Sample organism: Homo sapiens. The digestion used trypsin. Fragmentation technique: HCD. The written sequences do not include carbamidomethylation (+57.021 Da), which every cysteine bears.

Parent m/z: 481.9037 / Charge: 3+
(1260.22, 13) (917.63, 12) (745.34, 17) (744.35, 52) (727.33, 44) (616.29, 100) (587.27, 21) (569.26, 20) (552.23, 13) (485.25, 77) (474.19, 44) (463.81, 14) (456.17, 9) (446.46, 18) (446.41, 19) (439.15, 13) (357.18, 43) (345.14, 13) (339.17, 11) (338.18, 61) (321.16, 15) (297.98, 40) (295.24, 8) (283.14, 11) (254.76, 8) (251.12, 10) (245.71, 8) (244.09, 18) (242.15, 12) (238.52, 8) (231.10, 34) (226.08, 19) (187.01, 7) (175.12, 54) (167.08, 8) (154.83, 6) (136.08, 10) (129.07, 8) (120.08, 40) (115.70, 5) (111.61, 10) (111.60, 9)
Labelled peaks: {"120.08": "F immonium", "136.08": "Y immonium", "175.12": "y1", "226.08": "int(EN-H2O)", "231.10": "b2", "242.15": "int(LQ)", "244.09": "int(EN)", "321.16": "y2-NH3", "338.18": "y2", "339.17": "int(NEL-H2O)", "345.14": "b3", "357.18": "int(NEL)", "456.17": "b4-H2O", "474.19": "b4", "485.25": "y3", "569.26": "b5-H2O", "587.27": "b5", "616.29": "y4", "727.33": "y5-NH3", "744.35": "y5"}
Rank 1: TENELLQMFYR
Estimated confidence: near certain
PTMs: none
Theoretical neutral mass: 1442.6864 Da
Matched intensity: 72%
Backbone bonds with an ion: 9 of 10
Protein: Coronin-2A (CORO2A, Q92828)
Residues: 479-489
Neutral mass: 1442.689 Da